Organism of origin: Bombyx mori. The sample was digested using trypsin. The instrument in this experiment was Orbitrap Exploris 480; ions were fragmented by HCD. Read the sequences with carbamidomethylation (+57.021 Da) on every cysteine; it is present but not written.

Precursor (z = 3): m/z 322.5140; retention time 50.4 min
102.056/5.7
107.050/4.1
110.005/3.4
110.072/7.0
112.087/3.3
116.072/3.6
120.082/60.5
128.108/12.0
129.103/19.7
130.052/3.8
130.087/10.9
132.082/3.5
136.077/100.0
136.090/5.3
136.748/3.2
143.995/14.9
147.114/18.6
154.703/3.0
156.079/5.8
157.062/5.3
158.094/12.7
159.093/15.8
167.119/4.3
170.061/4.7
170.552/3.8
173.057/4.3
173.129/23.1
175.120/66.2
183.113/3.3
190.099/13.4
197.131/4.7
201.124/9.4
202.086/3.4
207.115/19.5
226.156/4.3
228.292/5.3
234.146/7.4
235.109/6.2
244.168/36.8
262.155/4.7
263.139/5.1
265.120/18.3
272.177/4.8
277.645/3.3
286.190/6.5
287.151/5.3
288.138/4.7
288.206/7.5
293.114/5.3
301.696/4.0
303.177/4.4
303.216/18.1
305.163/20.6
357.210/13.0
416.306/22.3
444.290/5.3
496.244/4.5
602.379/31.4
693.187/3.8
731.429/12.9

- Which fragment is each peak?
  175.120,y1 +R
303.216,y2 +K
416.306,y3 +I
602.379,y4 +W
301.696,y4^2
731.429,y5 +E
235.109,b2 +AY
158.094,y1-NH3
286.190,y2-NH3
357.210,y5-H2O^2
207.115,a2
265.120,internal-YE-CO
293.114,internal-YE
102.056,immonium E
112.087,immonium R-NH3
136.077,immonium Y
159.093,immonium W

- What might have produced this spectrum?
  AYEWIKR (very high, 98%)

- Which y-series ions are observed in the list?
  y1, y2, y3, y4 and y5.